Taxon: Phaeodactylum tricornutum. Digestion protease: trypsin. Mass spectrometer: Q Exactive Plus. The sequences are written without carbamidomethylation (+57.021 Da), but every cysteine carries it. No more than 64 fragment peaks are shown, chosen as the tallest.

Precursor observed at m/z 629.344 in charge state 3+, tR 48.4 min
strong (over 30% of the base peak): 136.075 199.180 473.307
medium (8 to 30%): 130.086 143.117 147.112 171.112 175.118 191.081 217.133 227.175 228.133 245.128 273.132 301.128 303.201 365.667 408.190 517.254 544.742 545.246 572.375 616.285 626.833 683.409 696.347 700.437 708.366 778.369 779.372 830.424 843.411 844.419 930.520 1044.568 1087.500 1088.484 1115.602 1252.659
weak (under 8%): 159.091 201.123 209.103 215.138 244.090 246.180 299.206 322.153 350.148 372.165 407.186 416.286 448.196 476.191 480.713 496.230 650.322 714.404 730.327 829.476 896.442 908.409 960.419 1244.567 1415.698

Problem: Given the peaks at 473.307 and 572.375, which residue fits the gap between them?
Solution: Subtraction gives 99.068, which matches the residue mass of valine (V) (99.068).

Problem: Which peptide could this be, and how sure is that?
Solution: LIPFYHANTEQVGIGVK 99%

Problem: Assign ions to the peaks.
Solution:
130.086,y1-NH3
136.075,immonium Y
143.117,GI-CO internal
147.112,y1
171.112,GI internal
199.180,a2
209.103,HA internal
217.133,PF-CO internal
227.175,b2
228.133,QV internal
245.128,PF internal
246.180,y2
273.132,YH-CO internal
301.128,YH internal
303.201,y3
372.165,YHA internal
408.190,PFY internal
416.286,y4
448.196,FYH internal
473.307,y5
545.246,PFYH internal
572.375,y6
616.285,PFYHA internal
626.833,y12 2+
683.409,y7-NH3
700.437,y7
708.366,y13 2+
730.327,PFYHAN internal
829.476,y8
830.424,y15 2+
930.520,y9
1044.568,y10
1115.602,y11
1252.659,y12

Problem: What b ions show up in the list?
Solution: b2.

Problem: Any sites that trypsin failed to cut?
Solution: It has none.

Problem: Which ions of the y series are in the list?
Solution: y1, y2, y3, y4, y5, y6, y7, y8, y9, y10, y11, y12, y13 and y15.

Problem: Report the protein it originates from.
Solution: Aspartate/glutamate/uridylate kinase domain-containing protein (PTTT1_LOCUS31644, A0A8J9S9K7), residues 120 to 136.